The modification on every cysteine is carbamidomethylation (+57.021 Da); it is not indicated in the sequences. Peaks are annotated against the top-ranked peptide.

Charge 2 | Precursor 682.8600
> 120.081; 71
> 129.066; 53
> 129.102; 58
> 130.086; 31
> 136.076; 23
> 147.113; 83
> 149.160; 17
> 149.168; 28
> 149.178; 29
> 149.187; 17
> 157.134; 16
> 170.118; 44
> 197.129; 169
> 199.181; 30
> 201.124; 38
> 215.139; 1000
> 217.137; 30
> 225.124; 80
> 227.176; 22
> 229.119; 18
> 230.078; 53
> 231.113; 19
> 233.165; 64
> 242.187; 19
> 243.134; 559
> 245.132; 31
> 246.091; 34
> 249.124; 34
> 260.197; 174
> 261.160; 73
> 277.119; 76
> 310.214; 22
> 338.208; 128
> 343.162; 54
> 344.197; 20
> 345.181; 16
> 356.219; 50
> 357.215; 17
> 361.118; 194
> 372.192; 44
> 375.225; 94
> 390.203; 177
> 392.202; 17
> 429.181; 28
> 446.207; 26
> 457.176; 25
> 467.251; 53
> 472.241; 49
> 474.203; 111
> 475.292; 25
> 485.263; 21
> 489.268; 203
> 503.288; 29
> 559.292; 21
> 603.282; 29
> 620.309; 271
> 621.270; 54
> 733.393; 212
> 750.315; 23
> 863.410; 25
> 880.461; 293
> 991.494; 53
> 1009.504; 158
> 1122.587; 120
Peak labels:
y1 +K 147.113
y2 +L 260.197
y3 +D 375.225
y4 +N 489.268
y5 +M 620.309
y6 +L 733.393
y7 +F 880.461
y8 +E 1009.504
y9 +L 1122.587
b2 +EI 243.134
b3 +L 356.219
b4 +E 485.263
y1-H2O 129.102
y1-NH3 130.086
y2-H2O 242.187
y3-H2O 357.215
y4-NH3 472.241
y5-NH3 603.282
y8-H2O 991.494
b2-H2O 225.124
b3-H2O 338.208
b4-H2O 467.251
a2 215.139
int IL-CO 199.181
int DL-CO 201.124
int LM-CO 217.137
int IL 227.176
int DL 229.119
int ND 230.078
int FL-CO 233.165
int LM 245.132
int MN 246.091
int EF-CO 249.124
int FL 261.160
int EF 277.119
int NDL 343.162
int MND 361.118
int LEF-H2O 372.192
int LEF 390.203
int FLM 392.202
int LMND 474.203
int ILEF 503.288
imm. F 120.081
Call: EILEFLMNDLK
Confidence: firm
Mods: none
Theoretical neutral mass: 1363.7057 Da
Mass error: -0.2 ppm
Explained intensity: 88%
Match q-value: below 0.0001
Protein match: Putative enoyl-[acyl-carrier-protein] reductase II (fabI, D5RC53)
Protein positions: 293-303
Measured neutral mass: 1363.705 Da
Stretches of unproven order: E1-I2

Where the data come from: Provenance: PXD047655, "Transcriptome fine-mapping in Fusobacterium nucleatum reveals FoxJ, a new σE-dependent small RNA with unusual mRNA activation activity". The sample was taken from Fusobacterium nucleatum subsp. nucleatum ATCC 23726. The study maps transcript 5' and 3' ends in Fusobacterium nucleatum and characterises FoxJ, a sigma E-dependent small RNA. Proteomics compared cells overexpressing FoxJ from a plasmid with empty-plasmid controls, by analysis of an excised SDS gel band and by label-free total proteome analysis. Recorded for this sample: strain: ATCC 23726; material: cells; genome: NZ_CP028109.1. Enzyme: trypsin. Note that the data were acquired on Orbitrap Fusion with HCD fragmentation.